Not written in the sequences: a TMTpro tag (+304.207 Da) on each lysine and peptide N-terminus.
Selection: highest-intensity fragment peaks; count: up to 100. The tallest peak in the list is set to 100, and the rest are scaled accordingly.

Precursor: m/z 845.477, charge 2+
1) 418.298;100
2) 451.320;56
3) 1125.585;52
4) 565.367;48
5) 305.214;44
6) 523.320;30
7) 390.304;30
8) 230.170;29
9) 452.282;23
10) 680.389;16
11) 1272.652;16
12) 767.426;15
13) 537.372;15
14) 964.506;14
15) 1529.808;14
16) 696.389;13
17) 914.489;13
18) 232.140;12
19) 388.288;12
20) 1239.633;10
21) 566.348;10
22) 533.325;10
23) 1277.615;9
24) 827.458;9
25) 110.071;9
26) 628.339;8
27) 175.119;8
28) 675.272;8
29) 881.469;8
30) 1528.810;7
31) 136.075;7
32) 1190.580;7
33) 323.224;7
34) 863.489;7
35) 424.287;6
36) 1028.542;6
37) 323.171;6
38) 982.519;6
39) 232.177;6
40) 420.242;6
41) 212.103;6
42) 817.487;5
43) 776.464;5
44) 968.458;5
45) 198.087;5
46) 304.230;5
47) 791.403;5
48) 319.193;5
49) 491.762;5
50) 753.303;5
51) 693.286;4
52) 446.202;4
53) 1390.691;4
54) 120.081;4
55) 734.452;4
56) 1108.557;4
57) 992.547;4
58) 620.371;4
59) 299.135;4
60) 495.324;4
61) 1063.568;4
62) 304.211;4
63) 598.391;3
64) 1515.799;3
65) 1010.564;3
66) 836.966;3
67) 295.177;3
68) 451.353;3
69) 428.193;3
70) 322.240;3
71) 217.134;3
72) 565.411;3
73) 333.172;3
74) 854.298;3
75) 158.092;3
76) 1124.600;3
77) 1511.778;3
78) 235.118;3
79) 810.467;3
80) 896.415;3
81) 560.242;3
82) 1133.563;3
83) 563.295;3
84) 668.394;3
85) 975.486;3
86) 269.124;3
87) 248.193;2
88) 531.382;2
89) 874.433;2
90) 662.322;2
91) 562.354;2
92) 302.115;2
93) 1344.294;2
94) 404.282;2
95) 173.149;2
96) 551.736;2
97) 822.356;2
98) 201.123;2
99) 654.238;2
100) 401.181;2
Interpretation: LFPNSFNDK
Confidence in the match: 0.99
Modifications: only the fixed ones
Formula: C66[13C]14H122N14[15N]4O21
Monoisotopic mass: 1688.9383 Da
Intensity explained: 53%
Backbone bonds with an ion: 8 of 8
Order not shown by the fragments: none
Identified fragments:
imm(F)	120.081
PN internal	212.103
PNS internal	299.135
tag ion	305.214
a1	390.304
b1	418.298
FPNS internal	446.202
y1	451.320
a2	537.372
PNSFN internal	560.242
y7++	563.295
b2	565.367
y2	566.348
PNSFND internal	675.272
y3	680.389
b4	776.464
y4	827.458
parent-NH3++	836.966
b5	863.489
y5	914.489
b6-H2O	992.547
b6	1010.564
y6	1028.542
y7-NH3	1108.557
b7	1124.600
y7	1125.585
b8	1239.633
y8	1272.652

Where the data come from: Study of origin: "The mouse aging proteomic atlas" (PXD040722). Species sampled: Mus musculus. Sample conditions: strain: C57BL/6J; genotype: wild type; mixed in run: ages 6, 15, 24 and 30 months. The protease used was trypsin. The spectra were recorded on Orbitrap Fusion Lumos.